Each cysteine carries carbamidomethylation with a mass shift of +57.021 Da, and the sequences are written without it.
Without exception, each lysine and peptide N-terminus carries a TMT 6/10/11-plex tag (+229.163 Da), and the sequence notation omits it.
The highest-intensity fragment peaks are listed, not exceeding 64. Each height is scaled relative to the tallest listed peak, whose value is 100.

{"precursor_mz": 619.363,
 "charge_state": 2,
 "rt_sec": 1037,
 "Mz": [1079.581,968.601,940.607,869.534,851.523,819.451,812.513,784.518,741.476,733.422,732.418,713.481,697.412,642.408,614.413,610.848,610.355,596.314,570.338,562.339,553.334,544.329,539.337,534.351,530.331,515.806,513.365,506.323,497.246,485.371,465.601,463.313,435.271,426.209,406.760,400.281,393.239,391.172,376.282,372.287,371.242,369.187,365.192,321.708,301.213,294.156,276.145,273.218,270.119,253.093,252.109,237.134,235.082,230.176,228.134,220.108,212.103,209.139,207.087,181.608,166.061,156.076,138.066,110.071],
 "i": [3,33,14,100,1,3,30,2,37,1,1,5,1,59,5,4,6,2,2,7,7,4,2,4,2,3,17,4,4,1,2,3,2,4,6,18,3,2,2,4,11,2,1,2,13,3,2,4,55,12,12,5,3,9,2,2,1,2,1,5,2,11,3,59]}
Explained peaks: y2 +HN 270.119, y3 +V 369.187, y4 +G 426.209, y5 +A 497.246, y6 +V 596.314, b1 +A 301.213, b2 +V 400.281, b3 +L 513.365, b4 +E 642.408, b5 +V 741.476, b6 +A 812.513, b7 +G 869.534, b8 +V 968.601, b9^2 +H 553.334, y2-H2O 252.109, y2-NH3 253.093, b7-H2O 851.523, b9-H2O^2 544.329, a2 372.287, a3 485.371, a4 614.413, a5 713.481, a6 784.518, a8 940.607, p-H2O^2 610.355, p-NH3^2 610.848, int. VH-CO 209.139, int. VAG 228.134, int. VH 237.134, int. GVH 294.156, int. AGVH 365.192, immonium H 110.071
Proposed sequence: AVLEVAGVHN (99%)
Chemical formula: C52[13C]4H93N14[15N]O16
Calculated mass: 1236.7029 Da
Intensity explained: 83%
Backbone bonds with an ion: 9 of 9
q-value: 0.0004
Species: Escherichia coli
Observed mass: 1236.711 Da
Specificity: one end was not made by the enzyme

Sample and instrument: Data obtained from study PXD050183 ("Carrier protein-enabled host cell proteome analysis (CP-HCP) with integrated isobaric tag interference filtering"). In terms of species, the sample is from Escherichia coli. Experimental condition: strain: DH5-alpha; material: cell lysate digest; medium: LB broth. The protease used was trypsin. Instrument used: Orbitrap Fusion. Fragmentation used: HCD.